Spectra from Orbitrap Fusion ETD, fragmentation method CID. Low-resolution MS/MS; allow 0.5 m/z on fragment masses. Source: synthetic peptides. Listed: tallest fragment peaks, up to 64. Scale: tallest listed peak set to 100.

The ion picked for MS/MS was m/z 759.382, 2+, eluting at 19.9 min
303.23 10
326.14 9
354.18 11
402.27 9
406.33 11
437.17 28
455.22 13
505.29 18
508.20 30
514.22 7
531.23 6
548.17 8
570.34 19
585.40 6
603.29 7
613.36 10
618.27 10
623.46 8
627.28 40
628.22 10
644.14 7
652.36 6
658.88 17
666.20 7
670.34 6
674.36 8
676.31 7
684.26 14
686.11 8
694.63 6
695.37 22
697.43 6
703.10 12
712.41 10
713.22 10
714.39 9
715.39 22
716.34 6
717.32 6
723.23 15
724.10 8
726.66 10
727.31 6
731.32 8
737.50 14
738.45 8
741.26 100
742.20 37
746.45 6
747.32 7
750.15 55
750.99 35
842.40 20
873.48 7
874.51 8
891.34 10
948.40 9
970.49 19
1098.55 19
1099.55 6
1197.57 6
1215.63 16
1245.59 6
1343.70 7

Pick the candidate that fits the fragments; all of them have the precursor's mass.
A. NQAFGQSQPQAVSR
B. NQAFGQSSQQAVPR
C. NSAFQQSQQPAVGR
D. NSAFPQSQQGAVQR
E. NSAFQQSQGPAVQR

Choose E, NSAFQQSQGPAVQR. The number of matched b and y ions is 3 for A, 5 for B, 12 for C, 10 for D and 16 for E.

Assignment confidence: strong
Peak annotations:
750.15: precursor-H2O^2+
627.28: y6
842.40: y8
1098.55: y10
570.34: y5
970.49: y9
658.88: y12^2+
1215.63: b12
455.22: y4-H2O
303.23: y2
628.22: y6 M+1
891.34: b8
402.27: y3
948.40: b9
548.17: b5
623.46: y11^2+
676.31: b6
873.48: b8-H2O
1343.70: b13
531.23: b5-NH3
746.45: b7-NH3
1245.59: y11
1197.57: b12-H2O